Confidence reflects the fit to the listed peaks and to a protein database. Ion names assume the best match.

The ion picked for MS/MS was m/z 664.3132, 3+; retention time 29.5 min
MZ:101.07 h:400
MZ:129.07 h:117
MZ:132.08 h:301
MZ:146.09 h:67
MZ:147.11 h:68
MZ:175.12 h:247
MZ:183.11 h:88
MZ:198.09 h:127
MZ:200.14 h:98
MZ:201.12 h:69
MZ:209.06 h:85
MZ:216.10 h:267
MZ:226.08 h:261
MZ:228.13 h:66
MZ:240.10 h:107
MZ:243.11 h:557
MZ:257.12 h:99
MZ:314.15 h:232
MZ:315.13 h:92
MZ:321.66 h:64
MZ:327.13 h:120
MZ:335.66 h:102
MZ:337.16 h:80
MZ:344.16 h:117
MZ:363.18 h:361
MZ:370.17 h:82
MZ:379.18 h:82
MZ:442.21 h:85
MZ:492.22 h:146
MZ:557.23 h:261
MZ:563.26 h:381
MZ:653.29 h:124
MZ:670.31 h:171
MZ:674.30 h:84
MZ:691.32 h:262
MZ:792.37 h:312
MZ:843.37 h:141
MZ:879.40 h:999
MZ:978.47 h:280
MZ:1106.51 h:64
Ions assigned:
175.12 → y1+
363.18 → y3+
492.22 → y4+
563.26 → y5+
691.32 → y6+
792.37 → y7+
879.40 → y8+
978.47 → y9+
243.11 → b2+
314.15 → b3+
442.21 → b4+
557.23 → b5+
670.31 → b6+
674.30 → y6-NH3+
337.16 → y6-H2O++
226.08 → b2-NH3+
653.29 → b6-NH3+
183.11 → internal-LS-H2O
198.09 → internal-SQ-H2O
200.14 → internal-QV-CO
201.12 → internal-LS
216.10 → internal-SQ
228.13 → internal-QV
257.12 → internal-QQ
315.13 → internal-AQD
344.16 → internal-SQQ
101.07 → Imm-Q
Top candidate: NQAQDLSQQVSTQAEGMR
Posterior probability: 0.99
Mods: none; Calculated mass: 1989.9174 Da; Mass error: +0.2 ppm; Explained intensity: 82%; Backbone bonds with an ion: 13 of 17; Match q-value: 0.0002; Order taken from the database: N1-Q2, S7-Q9, G16-M17

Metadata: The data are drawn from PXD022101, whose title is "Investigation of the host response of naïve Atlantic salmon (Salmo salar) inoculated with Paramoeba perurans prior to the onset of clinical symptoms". Sample origin: Salmo salar. Digestion of the proteins employed trypsin. Instrument = Q Exactive; fragmentation = HCD.